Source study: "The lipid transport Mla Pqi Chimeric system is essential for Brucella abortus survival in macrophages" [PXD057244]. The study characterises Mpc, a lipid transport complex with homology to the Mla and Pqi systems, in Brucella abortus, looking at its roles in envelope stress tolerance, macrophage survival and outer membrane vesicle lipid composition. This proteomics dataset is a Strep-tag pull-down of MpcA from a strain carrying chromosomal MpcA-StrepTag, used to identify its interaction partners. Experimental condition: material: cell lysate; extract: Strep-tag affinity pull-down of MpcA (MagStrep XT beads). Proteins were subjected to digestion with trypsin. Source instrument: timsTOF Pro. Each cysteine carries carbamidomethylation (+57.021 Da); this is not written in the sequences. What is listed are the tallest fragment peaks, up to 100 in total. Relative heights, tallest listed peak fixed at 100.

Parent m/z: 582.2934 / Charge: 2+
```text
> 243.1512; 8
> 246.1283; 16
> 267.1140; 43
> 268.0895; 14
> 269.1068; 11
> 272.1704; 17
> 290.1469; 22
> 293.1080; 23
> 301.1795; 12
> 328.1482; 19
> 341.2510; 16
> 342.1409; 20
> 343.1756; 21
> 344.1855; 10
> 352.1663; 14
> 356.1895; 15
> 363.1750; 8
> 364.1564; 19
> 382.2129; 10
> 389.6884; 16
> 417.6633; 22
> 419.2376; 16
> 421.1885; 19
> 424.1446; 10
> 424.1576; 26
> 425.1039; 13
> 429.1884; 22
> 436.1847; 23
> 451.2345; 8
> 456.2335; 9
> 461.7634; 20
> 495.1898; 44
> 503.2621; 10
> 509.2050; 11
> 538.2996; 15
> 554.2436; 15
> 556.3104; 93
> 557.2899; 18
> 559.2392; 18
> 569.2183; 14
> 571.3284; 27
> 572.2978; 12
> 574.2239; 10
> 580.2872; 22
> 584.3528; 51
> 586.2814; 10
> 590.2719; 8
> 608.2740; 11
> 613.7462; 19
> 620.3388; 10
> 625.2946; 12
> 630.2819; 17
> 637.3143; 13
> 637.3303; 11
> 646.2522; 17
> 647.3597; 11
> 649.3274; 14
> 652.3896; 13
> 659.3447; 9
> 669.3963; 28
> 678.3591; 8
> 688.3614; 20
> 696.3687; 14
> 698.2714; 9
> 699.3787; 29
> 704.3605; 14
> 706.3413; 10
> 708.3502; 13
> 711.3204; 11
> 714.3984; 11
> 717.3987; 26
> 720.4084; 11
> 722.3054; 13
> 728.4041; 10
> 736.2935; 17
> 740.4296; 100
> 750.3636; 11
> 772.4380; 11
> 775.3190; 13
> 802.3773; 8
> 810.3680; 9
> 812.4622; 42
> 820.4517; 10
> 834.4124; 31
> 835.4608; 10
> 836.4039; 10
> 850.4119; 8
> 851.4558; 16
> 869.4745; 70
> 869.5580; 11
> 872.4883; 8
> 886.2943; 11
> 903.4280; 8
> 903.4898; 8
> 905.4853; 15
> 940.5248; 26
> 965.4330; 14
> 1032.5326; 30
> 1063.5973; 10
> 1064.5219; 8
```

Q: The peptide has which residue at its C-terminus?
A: Lysine, written K.

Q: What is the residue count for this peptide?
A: The peptide is 11 residues long.

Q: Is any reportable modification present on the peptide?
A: Modifications to report: none.

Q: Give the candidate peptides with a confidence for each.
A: MYEALPTGPGK, near certain, 99%

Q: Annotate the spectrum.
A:
267.1140 a2
424.1576 b3
495.1898 b4
538.2996 y6-H2O
556.3104 y6
590.2719 b5-H2O
608.2740 b5
669.3963 y7
740.4296 y8
851.4558 y9-H2O
869.4745 y9
1032.5326 y10

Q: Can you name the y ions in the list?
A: y6, y7, y8, y9 and y10.

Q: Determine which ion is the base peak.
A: That peak, m/z 740.4296, is y8: the last 8 residues (ALPTGPGK), charge 1+.